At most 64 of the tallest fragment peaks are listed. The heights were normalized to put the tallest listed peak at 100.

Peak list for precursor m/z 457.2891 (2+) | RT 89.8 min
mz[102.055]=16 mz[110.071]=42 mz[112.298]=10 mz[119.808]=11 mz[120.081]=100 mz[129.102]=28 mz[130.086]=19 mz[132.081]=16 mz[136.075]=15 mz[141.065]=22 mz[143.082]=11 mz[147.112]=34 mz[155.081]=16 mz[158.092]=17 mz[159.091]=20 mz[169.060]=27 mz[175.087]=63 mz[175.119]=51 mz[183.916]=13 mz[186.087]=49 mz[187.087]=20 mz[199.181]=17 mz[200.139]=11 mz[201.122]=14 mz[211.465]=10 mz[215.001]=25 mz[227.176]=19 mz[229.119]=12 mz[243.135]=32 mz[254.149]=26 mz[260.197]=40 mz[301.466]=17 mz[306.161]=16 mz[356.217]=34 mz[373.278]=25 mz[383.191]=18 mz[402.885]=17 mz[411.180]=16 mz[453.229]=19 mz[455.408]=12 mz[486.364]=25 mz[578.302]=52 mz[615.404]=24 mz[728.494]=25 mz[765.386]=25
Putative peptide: ANLEILIK (almost certain)
Mods: none | Precursor error: -0.8 ppm | Matched intensity: 32% | Observed mass: 912.564 Da
Marked peaks:
mz,ion
102.055,imm E
129.102,y1-H2O
130.086,y1-NH3
147.112,y1
158.092,a2
169.060,b2-NH3
186.087,b2
260.197,y2
356.217,LEI internal
373.278,y3
486.364,y4
615.404,y5
728.494,y6

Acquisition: Species sampled: Sus scrofa domesticus. Digestion: trypsin. Fragmentation by HCD; spectra measured on Q Exactive HF.